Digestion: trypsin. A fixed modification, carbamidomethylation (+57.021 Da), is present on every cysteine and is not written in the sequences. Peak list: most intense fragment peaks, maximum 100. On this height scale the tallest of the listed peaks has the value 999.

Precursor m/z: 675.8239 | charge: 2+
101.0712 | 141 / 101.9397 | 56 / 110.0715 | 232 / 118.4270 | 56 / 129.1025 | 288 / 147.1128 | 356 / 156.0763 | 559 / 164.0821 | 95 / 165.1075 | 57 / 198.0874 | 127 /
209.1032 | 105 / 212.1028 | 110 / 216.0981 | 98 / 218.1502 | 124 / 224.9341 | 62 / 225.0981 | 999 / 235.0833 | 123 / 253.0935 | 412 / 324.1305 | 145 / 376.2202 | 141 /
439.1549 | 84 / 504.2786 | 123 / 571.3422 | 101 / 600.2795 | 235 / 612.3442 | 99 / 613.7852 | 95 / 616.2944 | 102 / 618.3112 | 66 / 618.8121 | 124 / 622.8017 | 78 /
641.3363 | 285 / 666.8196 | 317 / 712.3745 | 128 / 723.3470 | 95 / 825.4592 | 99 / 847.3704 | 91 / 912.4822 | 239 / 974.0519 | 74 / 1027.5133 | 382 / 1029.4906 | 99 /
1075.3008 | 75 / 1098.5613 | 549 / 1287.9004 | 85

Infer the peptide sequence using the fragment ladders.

The precursor sits at m/z 675.8239 with charge 2+, so the neutral mass is 1349.633 Da.

We read the y series from the C-terminus, starting from water plus a proton (19.018):
y1 147.1128: +128.0950 = K
y3 376.2202: +229.1074 = possibly Q + T (order not shown)
y4 504.2786: +128.0584 = Q
y5 641.3363: +137.0577 = H
y6 712.3745: +71.0382 = A
y7 825.4592: +113.0847 = L/I
y8 912.4822: +87.0230 = S
y9 1027.5133: +115.0311 = D
y10 1098.5613: +71.0480 = A
Mass difference, last y ion to MH+: 252.08 = possibly D + H (order not shown)

From the N-terminus, the b series, with one proton (1.007) as its origin:
b2 253.0935: +252.0862 = possibly D + H (order not shown)
b3 324.1305: +71.0370 = A
b4 439.1549: +115.0244 = D
b ion 847.3704: +408.2155 = residues not identified by this step

Result: {252.0862}ADSLAHQ{229.1074}K, incomplete where a mass is shown. Any L could be I.

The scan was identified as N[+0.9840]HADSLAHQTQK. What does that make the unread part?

252.0862: N[+0.9840]H, 252.086 by calculation
229.1074: TQ, 229.106 by calculation
The whole peptide comes to 1349.632 Da, against 1349.633 measured.

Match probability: 0.99
Annotated peaks: 101.07 imm Q; 110.07 imm H; 129.10 y(1)-H2O; 147.11 y(1); 209.10 HA internal; 225.10 a(2); 235.08 b(2)-H2O; 253.09 b(2); 324.13 b(3); 376.22 y(3); 439.15 b(4); 504.28 y(4); 618.31 y(11)^2; 641.34 y(5); 666.82 parent-H2O^2; 712.37 y(6); 825.46 y(7); 847.37 b(8); 912.48 y(8); 1027.51 y(9); 1098.56 y(10)